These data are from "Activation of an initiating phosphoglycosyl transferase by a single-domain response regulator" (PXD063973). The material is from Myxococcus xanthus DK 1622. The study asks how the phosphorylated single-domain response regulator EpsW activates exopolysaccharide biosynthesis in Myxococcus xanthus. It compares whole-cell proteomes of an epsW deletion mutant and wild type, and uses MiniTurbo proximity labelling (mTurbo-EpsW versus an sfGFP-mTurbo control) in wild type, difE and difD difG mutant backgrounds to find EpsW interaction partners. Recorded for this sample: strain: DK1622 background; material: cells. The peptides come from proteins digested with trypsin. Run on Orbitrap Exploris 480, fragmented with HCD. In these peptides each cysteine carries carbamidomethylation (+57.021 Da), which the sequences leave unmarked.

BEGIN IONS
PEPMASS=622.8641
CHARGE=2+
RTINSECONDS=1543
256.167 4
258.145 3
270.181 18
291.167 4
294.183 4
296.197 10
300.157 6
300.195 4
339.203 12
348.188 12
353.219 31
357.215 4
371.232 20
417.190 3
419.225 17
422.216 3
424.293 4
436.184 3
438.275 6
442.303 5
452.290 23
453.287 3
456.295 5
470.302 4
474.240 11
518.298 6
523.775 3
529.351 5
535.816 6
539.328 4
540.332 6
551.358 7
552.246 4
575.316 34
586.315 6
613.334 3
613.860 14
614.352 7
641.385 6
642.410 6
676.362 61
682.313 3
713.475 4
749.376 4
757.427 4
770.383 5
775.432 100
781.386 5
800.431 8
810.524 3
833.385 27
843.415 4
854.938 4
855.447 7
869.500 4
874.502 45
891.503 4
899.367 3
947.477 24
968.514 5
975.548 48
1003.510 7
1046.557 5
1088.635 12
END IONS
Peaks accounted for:
  291.167 y3
  348.188 y4
  419.225 y5
  518.298 y6
  575.316 y7
  676.362 y8
  775.432 y9
  874.502 y10
  975.548 y11
  1088.635 y12
  270.181 b3
  371.232 b4
  470.302 b5
  757.427 y9-H2O
  535.816 y12-H2O++
  353.219 b4-H2O
  452.290 b5-H2O
  551.358 b6-H2O
  442.303 a5
  613.860 prec-H2O++
  614.352 prec-NH3++
  258.145 int(VTG)
  357.215 int(VVTG)
Sequences that fit:
1. GVLTVVTGVAGSGK - 0.99
Molecular formula: C54H97N15O18
Theoretical neutral mass: 1243.7136 Da
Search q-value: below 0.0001
From protein: UvrABC system protein A (snorO, Q1D8L1)
Neutral mass: 1243.714 Da
Residues whose order the peaks leave open: G1-V2, S12-K14